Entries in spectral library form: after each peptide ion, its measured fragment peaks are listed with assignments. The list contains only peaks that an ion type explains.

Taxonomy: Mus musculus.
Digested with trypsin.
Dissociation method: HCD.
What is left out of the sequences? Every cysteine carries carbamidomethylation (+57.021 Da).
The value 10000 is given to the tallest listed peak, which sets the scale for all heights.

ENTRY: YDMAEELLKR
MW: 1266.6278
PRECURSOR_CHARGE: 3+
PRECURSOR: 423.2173
ion 136.076: 10000 immonium Y, ion 175.119: 3252 y1,
ion 416.296: 1581 y3, ion 529.384: 2566 y4,
ion 658.426: 2260 y5, ion 787.460: 5024 y6,
ion 858.507: 4143 y7
Estimated confidence: almost certain, 99%

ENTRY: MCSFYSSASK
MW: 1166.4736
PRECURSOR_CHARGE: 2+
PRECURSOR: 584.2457
ion 129.102: 694 y1-18, ion 136.075: 684 immonium Y,
ion 147.112: 671 y1, ion 234.145: 1677 y2,
ion 264.084: 673 a2, ion 292.079: 1878 b2,
ion 305.183: 1277 y3, ion 392.215: 1959 y4,
ion 398.174: 630 SFY internal, ion 479.247: 3548 y5,
ion 642.308: 4315 y6, ion 789.379: 3918 y7,
ion 858.400: 1144 y8-18, ion 876.410: 10000 y8,
ion 1036.446: 4375 y9
Estimated confidence: almost certain, 99%